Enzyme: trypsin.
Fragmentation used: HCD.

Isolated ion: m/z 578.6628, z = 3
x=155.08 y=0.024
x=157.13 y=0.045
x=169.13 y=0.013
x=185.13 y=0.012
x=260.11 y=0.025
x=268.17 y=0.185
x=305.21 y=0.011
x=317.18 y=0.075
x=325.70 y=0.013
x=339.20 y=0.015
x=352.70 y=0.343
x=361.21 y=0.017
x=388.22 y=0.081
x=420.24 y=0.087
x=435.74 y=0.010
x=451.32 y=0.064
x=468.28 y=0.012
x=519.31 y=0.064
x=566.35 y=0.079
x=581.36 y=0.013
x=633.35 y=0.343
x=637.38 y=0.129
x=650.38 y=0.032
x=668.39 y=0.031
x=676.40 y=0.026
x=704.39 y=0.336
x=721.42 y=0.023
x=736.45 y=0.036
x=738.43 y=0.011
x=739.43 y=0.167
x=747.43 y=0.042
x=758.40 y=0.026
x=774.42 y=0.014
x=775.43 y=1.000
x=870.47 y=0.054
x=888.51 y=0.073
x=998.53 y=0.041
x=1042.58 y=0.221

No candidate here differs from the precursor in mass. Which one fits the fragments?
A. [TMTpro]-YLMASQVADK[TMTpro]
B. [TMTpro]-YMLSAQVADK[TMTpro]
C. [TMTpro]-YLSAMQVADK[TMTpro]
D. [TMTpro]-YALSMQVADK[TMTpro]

Option C.

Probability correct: 99%
Peak annotations: y1 +K[TMTpro] at 451.32 | y2 +D at 566.35 | y3 +A at 637.38 | y4 +V at 736.45 | b1 +[TMTpro]-Y at 468.28 | b2 +L at 581.36 | b3 +S at 668.39 | b4 +A at 739.43 | b5 +M at 870.47 | b6 +Q at 998.53 | b3-H2O at 650.38 | b4-H2O at 721.42 | intact tag at 305.21